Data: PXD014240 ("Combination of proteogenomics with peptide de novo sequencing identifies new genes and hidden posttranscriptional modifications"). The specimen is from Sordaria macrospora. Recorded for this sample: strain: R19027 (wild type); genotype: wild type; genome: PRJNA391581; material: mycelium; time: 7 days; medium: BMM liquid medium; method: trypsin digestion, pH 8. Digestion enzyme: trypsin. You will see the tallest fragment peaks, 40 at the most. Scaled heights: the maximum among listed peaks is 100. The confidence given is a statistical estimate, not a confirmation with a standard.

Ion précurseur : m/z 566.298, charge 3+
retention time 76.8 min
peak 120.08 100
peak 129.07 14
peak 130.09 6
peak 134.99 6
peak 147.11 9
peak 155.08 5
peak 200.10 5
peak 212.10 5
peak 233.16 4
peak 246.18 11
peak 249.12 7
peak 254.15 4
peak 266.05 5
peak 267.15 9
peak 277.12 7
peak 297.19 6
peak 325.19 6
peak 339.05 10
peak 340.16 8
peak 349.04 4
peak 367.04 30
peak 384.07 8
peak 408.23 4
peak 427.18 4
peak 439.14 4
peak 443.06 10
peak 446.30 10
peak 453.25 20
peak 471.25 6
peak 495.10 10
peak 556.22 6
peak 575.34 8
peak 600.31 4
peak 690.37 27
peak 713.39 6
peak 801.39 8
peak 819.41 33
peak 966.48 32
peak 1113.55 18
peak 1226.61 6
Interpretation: GAAGTILFFEDETVVK, probability 0.99
Elemental formula: C78H121N17O25
Monoisotopic mass: 1695.8720 Da
Matched intensity: 69%
Bond coverage: 11 of 15
Source protein: Nitroreductase domain-containing protein (SMACR_02558, A0A8S8ZEZ1)
Order taken from the database: G1-A2, G4-I6, T13-V14
Fragment assignments: 120.08 imm F, 819.41 y7, 966.48 y8, 690.37 y6, 453.25 b6-H2O, 1113.55 y9, 129.07 b2, 246.18 y2, 446.30 y4, 147.11 y1, 575.34 y5, 801.39 y7-H2O, 340.16 b5-H2O, 249.12 internal-FE-CO, 277.12 internal-FE, 713.39 b8-H2O, 471.25 b6, 130.09 y1-NH3, 200.10 b3, 408.23 internal-LFF